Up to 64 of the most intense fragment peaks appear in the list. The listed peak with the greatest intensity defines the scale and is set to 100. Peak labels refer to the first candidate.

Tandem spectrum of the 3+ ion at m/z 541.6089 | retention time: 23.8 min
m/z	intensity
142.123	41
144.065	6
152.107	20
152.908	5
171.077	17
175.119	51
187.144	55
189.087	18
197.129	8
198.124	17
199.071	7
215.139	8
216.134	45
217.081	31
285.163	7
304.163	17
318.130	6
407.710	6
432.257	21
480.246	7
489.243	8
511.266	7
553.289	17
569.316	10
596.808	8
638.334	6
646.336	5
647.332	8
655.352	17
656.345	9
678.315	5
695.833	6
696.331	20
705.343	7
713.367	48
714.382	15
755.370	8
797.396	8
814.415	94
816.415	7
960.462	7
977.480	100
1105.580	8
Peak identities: [(175.119, "y1"), (304.163, "y2"), (432.257, "y3"), (569.316, "y4"), (285.163, "y4^2+"), (656.345, "y5"), (713.367, "y6"), (814.415, "y7"), (407.710, "y7^2+"), (977.480, "y8"), (489.243, "y8^2+"), (1105.580, "y9"), (553.289, "y9^2+"), (596.808, "y10^2+"), (647.332, "y11^2+"), (755.370, "y13^2+"), (215.139, "b2"), (646.336, "b6"), (638.334, "y5-H2O"), (797.396, "y7-NH3"), (960.462, "y8-NH3"), (480.246, "y8-H2O^2+"), (695.833, "y12-H2O^2+"), (197.129, "b2-H2O"), (187.144, "a2"), (171.077, "int. TS-H2O"), (189.087, "int. TS"), (198.124, "int. SK-H2O"), (199.071, "int. TD-H2O"), (216.134, "int. SK"), (217.081, "int. TD"), (318.130, "int. TDT")]
Rank 1: LTDTSKYTGSHKER
ID confidence: 99%
PTMs: none; Calculated monoisotopic mass: 1621.8060 Da; Explained intensity: 82%; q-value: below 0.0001; Protein match: Tubulin polymerization-promoting protein family member 3 (TPPP3, A0A9L0T629); Precursor neutral mass: 1621.805 Da; Residues the ladder does not order: none

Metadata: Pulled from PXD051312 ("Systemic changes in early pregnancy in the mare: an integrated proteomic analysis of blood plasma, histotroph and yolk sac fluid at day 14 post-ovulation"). Taxonomy: Equus caballus. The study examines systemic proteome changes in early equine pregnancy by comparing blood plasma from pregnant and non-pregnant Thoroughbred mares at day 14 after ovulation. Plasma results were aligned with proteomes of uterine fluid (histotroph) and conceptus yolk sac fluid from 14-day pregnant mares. Cleaved with trypsin. Fragmentation mode: HCD.